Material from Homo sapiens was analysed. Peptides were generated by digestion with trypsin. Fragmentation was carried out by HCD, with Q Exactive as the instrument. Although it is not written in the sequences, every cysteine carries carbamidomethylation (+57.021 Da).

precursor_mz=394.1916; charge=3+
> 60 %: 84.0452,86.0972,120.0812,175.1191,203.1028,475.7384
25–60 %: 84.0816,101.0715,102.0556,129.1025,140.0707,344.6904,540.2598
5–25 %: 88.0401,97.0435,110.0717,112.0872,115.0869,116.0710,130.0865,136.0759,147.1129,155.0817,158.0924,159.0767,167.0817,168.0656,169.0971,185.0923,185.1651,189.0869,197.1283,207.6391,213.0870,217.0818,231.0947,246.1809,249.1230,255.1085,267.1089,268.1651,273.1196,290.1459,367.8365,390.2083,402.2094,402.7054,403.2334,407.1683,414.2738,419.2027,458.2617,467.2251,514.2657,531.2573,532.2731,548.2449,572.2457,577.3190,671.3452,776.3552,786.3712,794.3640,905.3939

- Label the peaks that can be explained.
  84.05 [immonium E-H2O], 86.10 [immonium L/I], 88.04 [immonium D], 102.06 [immonium E], 112.09 [immonium R-NH3], 120.08 [immonium F], 158.09 [y(1)-NH3], 175.12 [y(1)], 203.10 [a(2)], 213.09 [b(2)-H2O], 231.09 [b(2)], 273.12 [y(2)-NH3], 290.15 [y(2)], 344.69 [y(5)²⁺], 403.23 [y(3)], 419.20 [int FDR], 467.23 [y(7)-NH3²⁺], 475.74 [y(7)²⁺], 514.27 [y(4)-H2O], 531.26 [y(8)-H2O²⁺], 532.27 [y(4)], 540.26 [y(8)²⁺], 548.24 [int EFDR], 671.35 [y(5)-NH3], 786.37 [y(6)-NH3]

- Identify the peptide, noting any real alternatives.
  TEFDREIDR
Est. probability: 99%

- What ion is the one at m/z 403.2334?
  Identity of m/z 403.2334: y(3) - the last 3 residues (IDR), charge 1+.

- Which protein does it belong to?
  Hexokinase-1 (HK1, P19367), residues 275 to 283.

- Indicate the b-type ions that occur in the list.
  b2.

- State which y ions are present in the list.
  y1, y2, y3, y4, y5, y7 and y8.